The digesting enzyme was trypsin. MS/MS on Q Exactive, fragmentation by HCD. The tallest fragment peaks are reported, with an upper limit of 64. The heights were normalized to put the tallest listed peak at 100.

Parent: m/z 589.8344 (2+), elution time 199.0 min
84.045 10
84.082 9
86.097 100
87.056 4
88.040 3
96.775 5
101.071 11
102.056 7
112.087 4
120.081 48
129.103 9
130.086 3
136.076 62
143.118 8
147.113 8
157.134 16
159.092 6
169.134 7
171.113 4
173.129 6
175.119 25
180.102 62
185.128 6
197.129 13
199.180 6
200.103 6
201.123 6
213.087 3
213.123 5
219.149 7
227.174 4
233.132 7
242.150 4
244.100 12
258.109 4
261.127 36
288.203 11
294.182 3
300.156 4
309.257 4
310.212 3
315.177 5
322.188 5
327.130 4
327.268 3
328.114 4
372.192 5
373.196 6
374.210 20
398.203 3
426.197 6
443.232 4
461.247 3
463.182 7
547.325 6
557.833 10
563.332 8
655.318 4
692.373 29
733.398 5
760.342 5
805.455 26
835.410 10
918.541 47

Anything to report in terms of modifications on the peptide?
Yes: oxidation on M2.

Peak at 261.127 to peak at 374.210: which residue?
Here the gap is 113.083, a match for leucine or isoleucine (L/I) with its residue mass of 113.084.

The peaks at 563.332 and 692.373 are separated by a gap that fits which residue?
Gap: 129.041 | Match: glutamate (E) | Residue mass: 129.043

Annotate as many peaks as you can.
* 175.119 = y1 +R
* 322.188 = y2 +F
* 563.332 = y4 +QL
* 692.373 = y5 +E
* 805.455 = y6 +I
* 918.541 = y7 +L
* 261.127 = b2 +LM(ox)
* 374.210 = b3 +L
* 197.129 = b2-CH4SO
* 310.212 = b3-CH4SO
* 233.132 = a2
* 557.833 = p-CH4SO++
* 199.180 = internal LI-CO
* 227.174 = internal LI
* 242.150 = internal QL
* 258.109 = internal EQ
* 84.045 = imm. E-H2O
* 86.097 = imm. L/I
* 101.071 = imm. Q
* 102.056 = imm. E
* 112.087 = imm. R-NH3
* 120.081 = imm. F

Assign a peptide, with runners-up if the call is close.
LM(ox)LIEQLFR, confident, 99%